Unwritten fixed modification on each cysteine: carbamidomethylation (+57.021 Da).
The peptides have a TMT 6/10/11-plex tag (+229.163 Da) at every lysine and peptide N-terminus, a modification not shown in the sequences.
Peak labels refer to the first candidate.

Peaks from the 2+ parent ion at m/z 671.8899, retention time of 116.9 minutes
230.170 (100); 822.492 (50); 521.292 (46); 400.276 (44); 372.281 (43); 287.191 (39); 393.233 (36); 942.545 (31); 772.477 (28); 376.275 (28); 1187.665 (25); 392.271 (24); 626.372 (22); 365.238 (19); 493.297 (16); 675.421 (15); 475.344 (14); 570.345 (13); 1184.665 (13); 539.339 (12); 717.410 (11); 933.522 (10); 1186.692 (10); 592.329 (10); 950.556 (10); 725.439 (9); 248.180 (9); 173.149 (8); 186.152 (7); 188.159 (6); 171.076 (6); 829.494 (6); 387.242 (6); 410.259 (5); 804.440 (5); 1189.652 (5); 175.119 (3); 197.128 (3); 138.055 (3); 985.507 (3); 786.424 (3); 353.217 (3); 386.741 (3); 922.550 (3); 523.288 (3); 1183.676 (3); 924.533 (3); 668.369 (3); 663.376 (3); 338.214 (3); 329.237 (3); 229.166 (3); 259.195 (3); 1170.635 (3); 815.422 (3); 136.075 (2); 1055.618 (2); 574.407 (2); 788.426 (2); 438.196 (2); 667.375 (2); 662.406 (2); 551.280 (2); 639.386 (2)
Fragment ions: 376.275: y1 +K, 539.339: y2 +Y, 626.372: y3 +S, 725.439: y4 +V, 822.492: y5 +P, 950.556: y6 +Q, 393.233: b1 +Y, 521.292: b2 +Q, 717.410: b4 +PV, 804.440: b5 +S, 933.522: y6-NH3, 365.238: a1, 493.297: a2, 663.376: prec-NH3 2+, 136.075: imm Y, 230.170: tag ion
Shortlist:
  YQPVSYK, probability 99%
Modified residues: only the fixed ones
Precursor mass error: -3.4 ppm
Matched intensity: 46%
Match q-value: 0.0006
Stretches of unproven order: none

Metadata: Material from Homo sapiens was analysed. The digesting enzyme was trypsin. Instrument and fragmentation method: Q Exactive, HCD.